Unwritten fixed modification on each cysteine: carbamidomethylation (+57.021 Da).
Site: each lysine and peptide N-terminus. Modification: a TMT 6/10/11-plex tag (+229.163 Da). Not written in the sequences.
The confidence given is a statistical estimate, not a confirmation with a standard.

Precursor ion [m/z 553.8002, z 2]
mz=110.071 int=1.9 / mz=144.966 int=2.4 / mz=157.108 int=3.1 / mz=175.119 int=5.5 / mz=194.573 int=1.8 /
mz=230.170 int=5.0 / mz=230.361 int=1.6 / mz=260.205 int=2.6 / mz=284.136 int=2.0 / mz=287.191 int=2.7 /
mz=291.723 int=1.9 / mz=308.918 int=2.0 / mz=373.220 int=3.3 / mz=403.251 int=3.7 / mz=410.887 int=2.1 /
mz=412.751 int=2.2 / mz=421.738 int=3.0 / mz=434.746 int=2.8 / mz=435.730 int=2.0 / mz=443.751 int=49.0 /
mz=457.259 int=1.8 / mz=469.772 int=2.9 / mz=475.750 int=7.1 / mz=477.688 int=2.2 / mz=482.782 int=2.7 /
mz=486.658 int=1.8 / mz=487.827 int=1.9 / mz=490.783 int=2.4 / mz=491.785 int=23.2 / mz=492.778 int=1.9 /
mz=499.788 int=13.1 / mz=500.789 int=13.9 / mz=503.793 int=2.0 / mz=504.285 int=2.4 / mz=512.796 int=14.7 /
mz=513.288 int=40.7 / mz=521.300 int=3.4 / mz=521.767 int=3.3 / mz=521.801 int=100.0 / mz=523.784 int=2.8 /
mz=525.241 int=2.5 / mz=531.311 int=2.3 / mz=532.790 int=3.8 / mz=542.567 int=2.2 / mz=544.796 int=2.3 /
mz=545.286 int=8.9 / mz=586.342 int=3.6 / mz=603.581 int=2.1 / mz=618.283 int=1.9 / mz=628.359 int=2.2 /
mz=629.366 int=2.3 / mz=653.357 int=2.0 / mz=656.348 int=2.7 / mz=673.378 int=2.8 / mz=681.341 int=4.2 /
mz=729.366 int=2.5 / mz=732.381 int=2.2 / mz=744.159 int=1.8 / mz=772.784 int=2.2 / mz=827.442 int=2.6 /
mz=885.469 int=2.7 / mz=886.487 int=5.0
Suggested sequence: GM(ox)SGRPTR
Confidence in the match: 90%
PTMs: oxidation on M2; Monoisotopic mass: 1105.5865 Da; Mass error: -0.6 ppm; Share of listed intensity explained: 35%; Backbone bonds with an ion: 5 of 7; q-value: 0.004; Source protein: Cytosol aminopeptidase (Lap3, Q9CPY7); Location: 498-505; Organism: Mus musculus
Assigned peaks: 157.108 -> y1-H2O | 175.119 -> y1 | 230.170 -> cleaved tag | 287.191 -> b1 | 373.220 -> y3 | 457.259 -> b3-CH4SO | 521.801 -> precursor-CH4SO^2 | 544.796 -> precursor-H2O^2 | 545.286 -> precursor-NH3^2 | 586.342 -> y5 | 656.348 -> y6-NH3 | 673.378 -> y6

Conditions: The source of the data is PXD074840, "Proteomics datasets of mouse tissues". The sample is from Mus musculus. Sample conditions: strain: C57BL/6N; sex: male and female mixed in TMT set. Enzyme: trypsin. Measured on Orbitrap Exploris 240 (HCD).